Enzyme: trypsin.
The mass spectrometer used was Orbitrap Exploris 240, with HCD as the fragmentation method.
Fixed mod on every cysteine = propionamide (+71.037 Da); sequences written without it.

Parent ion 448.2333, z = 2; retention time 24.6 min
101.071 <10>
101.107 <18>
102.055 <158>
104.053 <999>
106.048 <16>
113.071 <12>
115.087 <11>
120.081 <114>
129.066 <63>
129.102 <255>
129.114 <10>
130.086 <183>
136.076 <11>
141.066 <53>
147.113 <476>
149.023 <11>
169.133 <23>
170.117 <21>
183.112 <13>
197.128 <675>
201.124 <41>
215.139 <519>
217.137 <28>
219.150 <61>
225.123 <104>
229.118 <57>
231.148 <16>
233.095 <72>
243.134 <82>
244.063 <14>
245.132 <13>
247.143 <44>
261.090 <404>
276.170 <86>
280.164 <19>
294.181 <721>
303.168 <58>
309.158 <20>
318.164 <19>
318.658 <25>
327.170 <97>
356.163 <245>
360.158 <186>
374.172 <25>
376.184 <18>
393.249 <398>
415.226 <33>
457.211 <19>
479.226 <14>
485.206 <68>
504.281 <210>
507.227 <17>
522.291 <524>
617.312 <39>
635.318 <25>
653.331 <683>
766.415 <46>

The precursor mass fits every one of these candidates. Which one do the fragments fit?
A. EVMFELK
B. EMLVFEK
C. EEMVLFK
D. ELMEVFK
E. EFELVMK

Best fit: D
b and y ions matched: 5 for A, 5 for B, 3 for C, 9 for D and 2 for E.

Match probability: 0.99
Fragment assignments:
y1 +K 147.113
y2 +F 294.181
y3 +V 393.249
y4 +E 522.291
y5 +M 653.331
y5^2 327.170
y6 +L 766.415
b2 +EL 243.134
b3 +M 374.172
y1-H2O 129.102
y1-NH3 130.086
y2-H2O 276.170
y4-H2O 504.281
y5-H2O 635.318
y5-H2O^2 318.164
y5-NH3^2 318.658
b2-H2O 225.123
b3-H2O 356.163
b4-H2O 485.206
a1 102.055
a2 215.139
int(EV-CO) 201.124
int(LM-CO) 217.137
int(VF-CO) 219.150
int(EV) 229.118
int(ME-CO) 233.095
int(LM) 245.132
int(VF) 247.143
int(ME) 261.090
int(MEV) 360.158
int(EVF) 376.184
int(MEVF) 507.227
immonium K 101.107
immonium M 104.053
immonium F 120.081